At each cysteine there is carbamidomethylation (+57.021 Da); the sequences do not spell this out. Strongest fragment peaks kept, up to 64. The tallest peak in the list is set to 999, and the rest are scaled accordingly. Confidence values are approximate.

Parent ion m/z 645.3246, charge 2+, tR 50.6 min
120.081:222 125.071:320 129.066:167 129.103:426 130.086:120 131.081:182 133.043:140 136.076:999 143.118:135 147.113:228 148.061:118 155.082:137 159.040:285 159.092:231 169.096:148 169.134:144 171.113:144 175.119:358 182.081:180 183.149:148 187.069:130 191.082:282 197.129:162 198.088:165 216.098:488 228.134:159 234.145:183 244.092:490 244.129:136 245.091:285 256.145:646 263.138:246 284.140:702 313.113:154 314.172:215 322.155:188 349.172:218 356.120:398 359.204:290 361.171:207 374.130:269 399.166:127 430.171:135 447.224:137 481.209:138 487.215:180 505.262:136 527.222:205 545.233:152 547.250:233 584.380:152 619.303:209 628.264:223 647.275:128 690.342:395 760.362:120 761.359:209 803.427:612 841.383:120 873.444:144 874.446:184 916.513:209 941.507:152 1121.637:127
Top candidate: [+43.0058]-DSQILANGVDSK (probable, 85%)
PTMs: carbamylation on the N-terminus | Molecular formula: C52H88N16O22 | Calculated mass: 1288.6259 Da | Matched intensity: 25% | Bonds covered: 9 of 11 | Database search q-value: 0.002
Ion assignments:
- y8, 803.427
- y1-18, 129.103
- b3-18, 356.120
- y7, 690.342
- b1, 159.040
- b3, 374.130
- y1, 147.113
- y3, 349.172
- y9, 916.513
- y6, 619.303
- y2, 234.145
- b4, 487.215
- y5, 505.262
- y1-17, 130.086

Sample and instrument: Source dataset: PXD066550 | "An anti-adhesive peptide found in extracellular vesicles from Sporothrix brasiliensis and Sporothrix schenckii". organism=Sporothrix sp. The peptides result from digestion with trypsin. Which instrument and fragmentation? Orbitrap Exploris 480 and HCD.